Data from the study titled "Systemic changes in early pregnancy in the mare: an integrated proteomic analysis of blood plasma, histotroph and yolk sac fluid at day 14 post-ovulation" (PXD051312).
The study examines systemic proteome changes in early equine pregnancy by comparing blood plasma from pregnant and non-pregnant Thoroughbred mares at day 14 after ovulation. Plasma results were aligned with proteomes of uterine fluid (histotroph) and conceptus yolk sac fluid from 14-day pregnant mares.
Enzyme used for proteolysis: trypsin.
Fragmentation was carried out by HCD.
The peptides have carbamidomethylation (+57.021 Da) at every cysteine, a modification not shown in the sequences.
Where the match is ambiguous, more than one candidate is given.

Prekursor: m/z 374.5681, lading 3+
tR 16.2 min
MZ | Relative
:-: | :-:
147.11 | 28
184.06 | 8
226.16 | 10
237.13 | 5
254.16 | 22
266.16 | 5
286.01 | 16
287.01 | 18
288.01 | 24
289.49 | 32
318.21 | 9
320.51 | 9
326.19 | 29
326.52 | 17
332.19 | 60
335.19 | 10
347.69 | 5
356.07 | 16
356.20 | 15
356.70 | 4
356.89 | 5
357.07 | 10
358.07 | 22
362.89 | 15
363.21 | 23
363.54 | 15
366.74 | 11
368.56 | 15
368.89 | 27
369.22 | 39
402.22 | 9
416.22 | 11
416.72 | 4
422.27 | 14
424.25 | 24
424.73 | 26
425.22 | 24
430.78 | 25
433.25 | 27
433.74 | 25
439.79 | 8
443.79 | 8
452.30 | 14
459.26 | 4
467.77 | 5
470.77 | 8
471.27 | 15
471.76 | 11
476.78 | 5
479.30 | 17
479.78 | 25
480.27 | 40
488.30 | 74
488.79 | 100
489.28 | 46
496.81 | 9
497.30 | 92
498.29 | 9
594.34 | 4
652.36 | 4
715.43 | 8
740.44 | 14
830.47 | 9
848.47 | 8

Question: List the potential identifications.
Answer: KPRPRPKDK
Confidence: almost certain, 99%

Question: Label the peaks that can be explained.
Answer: y1 = 147.11; y6 = 740.44; y8 2+ = 497.30; b2 = 226.16; b5 2+ = 318.21; b6 2+ = 366.74; b7 2+ = 430.78; b8 2+ = 488.30; y8-NH3 2+ = 488.79; b6-NH3 = 715.43; b7-NH3 2+ = 422.27; b8-H2O 2+ = 479.30; b8-NH3 2+ = 479.78; p-H2O 3+ = 368.56; p-NH3 3+ = 368.89; internal-PRPKD = 594.34

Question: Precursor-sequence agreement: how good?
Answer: We calculate m/z 374.5682, so the error is -0.4 ppm.

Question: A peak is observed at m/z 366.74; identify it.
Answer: That peak, m/z 366.74, is b6 2+: the first 6 residues (KPRPRP), charge 2+.

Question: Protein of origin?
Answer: Hypoxia up-regulated protein 1 (HYOU1, A0A9L0R567), residues 922 to 930.